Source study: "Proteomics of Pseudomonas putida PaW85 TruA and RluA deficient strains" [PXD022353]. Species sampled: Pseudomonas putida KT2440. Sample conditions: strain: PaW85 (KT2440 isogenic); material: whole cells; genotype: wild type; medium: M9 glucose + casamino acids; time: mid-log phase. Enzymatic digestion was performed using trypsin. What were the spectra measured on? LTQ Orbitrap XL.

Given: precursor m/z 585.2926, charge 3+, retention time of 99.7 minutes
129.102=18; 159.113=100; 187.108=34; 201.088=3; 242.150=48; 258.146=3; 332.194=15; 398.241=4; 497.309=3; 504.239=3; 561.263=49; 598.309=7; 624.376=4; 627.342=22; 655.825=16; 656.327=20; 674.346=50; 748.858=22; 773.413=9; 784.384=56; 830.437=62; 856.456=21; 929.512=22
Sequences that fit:
  SVAWDEAENRLHAQK, probability 90%
Modified residues: none | Calculated mass: 1752.8543 Da | Precursor error: +0.9 ppm | Intensity explained: 47% | Cleavages seen: 4 of 14 | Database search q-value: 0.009 | Species: Pseudomonas putida | Order not shown by the fragments: S1-V2, E6-K15
Peak labels:
  129.102 y1-H2O
  159.113 a2
  187.108 b2
  201.088 internal EA
  258.146 b3
  598.309 y10^2
  655.825 y11^2
  656.327 y11^2 13C
  748.858 y12^2
  784.384 y13^2